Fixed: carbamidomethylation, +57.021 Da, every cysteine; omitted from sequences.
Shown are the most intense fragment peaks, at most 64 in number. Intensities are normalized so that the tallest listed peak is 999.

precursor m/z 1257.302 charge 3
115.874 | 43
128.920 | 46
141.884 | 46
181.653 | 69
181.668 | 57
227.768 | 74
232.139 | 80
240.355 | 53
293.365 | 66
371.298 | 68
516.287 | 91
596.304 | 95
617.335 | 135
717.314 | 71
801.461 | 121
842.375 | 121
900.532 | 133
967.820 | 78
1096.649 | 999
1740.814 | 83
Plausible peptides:
1. VGVCM(+15.99)ATSGPGATNLVTPLADAQMDSIPVVAITGQVGR - very low
2. VGVCMATSGPGATNLVTPLADAQM(+15.99)DSIPVVAITGQVGR - very low
Too few site-determining ions to place the modification firmly.
Ion assignments, taking the likeliest candidate:
m/z 232.14: y2
m/z 516.29: y5
m/z 596.30: PLADAQ internal
m/z 617.34: y6
m/z 717.31: b7-H2O
m/z 801.46: y8
m/z 900.53: y9
m/z 1096.65: y11

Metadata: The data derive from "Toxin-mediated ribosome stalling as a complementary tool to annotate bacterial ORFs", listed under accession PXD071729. In terms of species, the sample is from Mycobacterium tuberculosis H37Rv. The peptides come from proteins digested with trypsin. Mass spectrometer: Orbitrap Eclipse.